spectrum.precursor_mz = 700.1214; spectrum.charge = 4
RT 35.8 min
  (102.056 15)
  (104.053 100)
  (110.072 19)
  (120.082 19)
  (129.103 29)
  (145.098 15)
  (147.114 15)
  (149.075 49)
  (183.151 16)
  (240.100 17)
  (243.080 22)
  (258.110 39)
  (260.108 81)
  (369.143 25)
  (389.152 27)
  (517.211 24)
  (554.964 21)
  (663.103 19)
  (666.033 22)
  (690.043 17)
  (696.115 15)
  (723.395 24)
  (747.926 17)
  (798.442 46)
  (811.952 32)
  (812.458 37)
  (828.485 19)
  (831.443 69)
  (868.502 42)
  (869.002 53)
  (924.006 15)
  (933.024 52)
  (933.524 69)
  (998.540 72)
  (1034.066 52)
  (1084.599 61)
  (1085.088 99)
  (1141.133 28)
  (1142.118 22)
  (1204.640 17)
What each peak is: {"102.06": "imm(E)", "104.05": "imm(M)", "110.07": "imm(H)", "129.10": "y1-H2O", "147.11": "y1", "240.10": "internal QE-H2O", "243.08": "b2-NH3", "258.11": "internal QE", "260.11": "b2", "389.15": "b3", "517.21": "b4", "666.03": "y18(3+)", "723.40": "y20(3+)", "747.93": "y14(2+)", "798.44": "y8", "811.95": "y15(2+)", "812.46": "y15(2+) M+1", "868.50": "y16(2+)", "869.00": "y16(2+) M+1", "924.01": "y17-H2O(2+)", "933.02": "y17(2+)", "933.52": "y17(2+) M+1", "998.54": "y18(2+)", "1034.07": "y19(2+)", "1084.60": "y20(2+)", "1141.13": "y21(2+)"}
Assignment: MQEQITAMELQNLREAIAAHTLSAK [99%]
Theoretical neutral mass: 2796.4262 Da
Intensity explained: 71%
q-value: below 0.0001
Organism: Acididesulfobacillus acetoxydans

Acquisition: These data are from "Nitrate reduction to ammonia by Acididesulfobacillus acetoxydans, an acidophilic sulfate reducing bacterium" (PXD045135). Species sampled: Acididesulfobacillus acetoxydans. Conditions of this sample: strain: DSM 29876; material: cells; medium: anoxic basal medium with glycerol and yeast extract; time: mid-exponential phase; treatment: nitrate as electron acceptor (20 mM nitrate). Proteins were digested with trypsin. The peptide ions were fragmented by HCD; the mass spectrometer was Orbitrap Exploris 480.